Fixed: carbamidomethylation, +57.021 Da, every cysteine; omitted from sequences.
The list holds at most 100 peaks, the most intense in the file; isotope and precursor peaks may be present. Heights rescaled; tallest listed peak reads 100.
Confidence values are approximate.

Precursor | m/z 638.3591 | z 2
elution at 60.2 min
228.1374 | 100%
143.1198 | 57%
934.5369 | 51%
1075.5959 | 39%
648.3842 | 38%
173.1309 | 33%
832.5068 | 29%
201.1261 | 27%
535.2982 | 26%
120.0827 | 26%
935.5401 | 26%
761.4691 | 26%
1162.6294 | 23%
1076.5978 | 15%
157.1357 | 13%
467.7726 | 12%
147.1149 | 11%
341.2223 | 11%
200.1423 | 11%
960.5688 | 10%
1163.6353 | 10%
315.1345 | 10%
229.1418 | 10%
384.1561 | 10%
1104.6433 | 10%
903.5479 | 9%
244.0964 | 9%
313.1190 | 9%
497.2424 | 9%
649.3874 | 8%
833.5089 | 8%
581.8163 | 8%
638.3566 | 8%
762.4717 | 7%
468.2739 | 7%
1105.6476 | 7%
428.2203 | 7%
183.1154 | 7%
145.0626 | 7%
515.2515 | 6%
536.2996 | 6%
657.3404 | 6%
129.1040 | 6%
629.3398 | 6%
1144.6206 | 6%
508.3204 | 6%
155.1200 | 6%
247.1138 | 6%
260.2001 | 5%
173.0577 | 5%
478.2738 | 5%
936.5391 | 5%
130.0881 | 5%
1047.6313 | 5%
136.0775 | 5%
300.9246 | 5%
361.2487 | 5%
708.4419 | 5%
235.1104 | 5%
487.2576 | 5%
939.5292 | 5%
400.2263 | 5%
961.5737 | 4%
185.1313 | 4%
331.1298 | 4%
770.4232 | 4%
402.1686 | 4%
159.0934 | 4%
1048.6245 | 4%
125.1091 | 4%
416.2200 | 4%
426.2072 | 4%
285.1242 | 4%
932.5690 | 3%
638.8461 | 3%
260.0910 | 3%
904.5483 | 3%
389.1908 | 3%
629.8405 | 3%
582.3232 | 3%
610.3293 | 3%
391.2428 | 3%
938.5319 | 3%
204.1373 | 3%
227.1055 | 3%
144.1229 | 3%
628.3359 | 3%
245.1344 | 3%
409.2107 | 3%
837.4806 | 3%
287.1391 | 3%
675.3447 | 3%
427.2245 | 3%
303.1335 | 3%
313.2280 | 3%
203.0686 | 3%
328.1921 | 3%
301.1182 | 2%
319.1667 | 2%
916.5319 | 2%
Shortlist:
1. LSN(+0.98)GAAILGSMLK: 0.99
Modifications: deamidation on N3
Formula: C55H98N14O18S
Precursor error: +10.4 ppm
Explained intensity: 46%
Cleavages seen: 12 of 12
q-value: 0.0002
Observed mass: 1274.704 Da
Stretches of unproven order: none
Fragment annotation:
y1-18: 129.10
y1-17: 130.09
y1: 147.11
a2: 173.13
b2-18: 183.12
b2: 201.13
int. N(+0.98)GA: 244.10
int. SN(+0.98)G: 260.09
y2: 260.20
int. N(+0.98)GAA: 315.13
int. SN(+0.98)GA: 331.13
int. LGSM: 389.19
y3: 391.24
b5-18: 426.21
y4: 478.27
a6: 487.26
b6-18: 497.24
b6: 515.25
y5: 535.30
y5 13C: 536.30
y12(2+): 581.82
y12(2+) 13C: 582.32
b7-18: 610.33
b7: 628.34
precursor(2+): 638.36
y6: 648.38
y6 13C: 649.39
y7: 761.47
y7 13C: 762.47
y8: 832.51
y8 13C: 833.51
y9: 903.55
y9 13C: 904.55
y10: 960.57
y10 13C: 961.57
y11: 1075.60
y11 13C: 1076.60
y12-18: 1144.62
y12: 1162.63
y12 13C: 1163.64

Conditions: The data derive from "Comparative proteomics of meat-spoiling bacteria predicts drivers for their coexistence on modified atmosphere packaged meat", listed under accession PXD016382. Sample details: material: bacterial cells; medium: meat simulation medium; time: exponential growth phase. The enzyme used for digestion was trypsin. Instrument used: Q Exactive HF-X. Fragmentation used: HCD.